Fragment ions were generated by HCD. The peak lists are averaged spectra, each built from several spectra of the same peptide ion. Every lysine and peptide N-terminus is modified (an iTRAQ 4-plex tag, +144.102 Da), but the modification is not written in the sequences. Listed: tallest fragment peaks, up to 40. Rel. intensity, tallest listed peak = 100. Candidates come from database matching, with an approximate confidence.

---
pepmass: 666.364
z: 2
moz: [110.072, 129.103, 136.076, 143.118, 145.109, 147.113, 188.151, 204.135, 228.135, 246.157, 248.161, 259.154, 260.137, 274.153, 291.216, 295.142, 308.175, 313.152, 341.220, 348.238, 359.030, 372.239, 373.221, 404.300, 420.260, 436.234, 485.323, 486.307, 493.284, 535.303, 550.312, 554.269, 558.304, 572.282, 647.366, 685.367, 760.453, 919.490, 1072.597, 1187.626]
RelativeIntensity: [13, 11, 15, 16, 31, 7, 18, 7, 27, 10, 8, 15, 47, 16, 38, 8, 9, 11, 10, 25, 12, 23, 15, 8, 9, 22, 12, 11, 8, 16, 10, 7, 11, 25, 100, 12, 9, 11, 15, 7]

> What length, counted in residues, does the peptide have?
Peptide length = 9 residues.

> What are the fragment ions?
tag ion 145.109
b1 260.137
y1 291.216
internal PSQ-H2O 295.142
internal PSQ 313.152
y2 348.238
y3 550.312
b4-H2O 554.269
b4 572.282
y4 647.366
b5 685.367
y5 760.453
y8 1072.597

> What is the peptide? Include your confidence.
DPSQIPW[Oxidation]GK
Estimated probability: 0.99